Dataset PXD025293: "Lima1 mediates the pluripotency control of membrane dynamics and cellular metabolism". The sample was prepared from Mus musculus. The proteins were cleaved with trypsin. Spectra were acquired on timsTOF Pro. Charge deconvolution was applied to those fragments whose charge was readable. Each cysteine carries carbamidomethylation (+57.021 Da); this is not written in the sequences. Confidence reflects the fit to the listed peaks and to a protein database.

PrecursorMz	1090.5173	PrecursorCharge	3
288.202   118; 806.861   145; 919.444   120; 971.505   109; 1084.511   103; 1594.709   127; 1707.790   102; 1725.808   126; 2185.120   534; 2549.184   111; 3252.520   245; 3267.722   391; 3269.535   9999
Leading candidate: GRPGWHIECSAMAGTLLGASMDIHGGGFDLR
Assignment confidence: 60%
Not ruled out: something unlisted, probability 40%
Peaks accounted for:
288.202   118 "y2"; 806.861   145 "?"; 919.444   120 "b17++"; 971.505   109 "y9"; 1084.511   103 "parent-H2O+++"; 1594.709   127 "b15-NH3"; 1707.790   102 "b16-NH3"; 1725.808   126 "?"; 2185.120   534 "?"; 2549.184   111 "b24"; 3252.520   245 "?"; 3267.722   391 "?"; 3269.535   9999 "parent"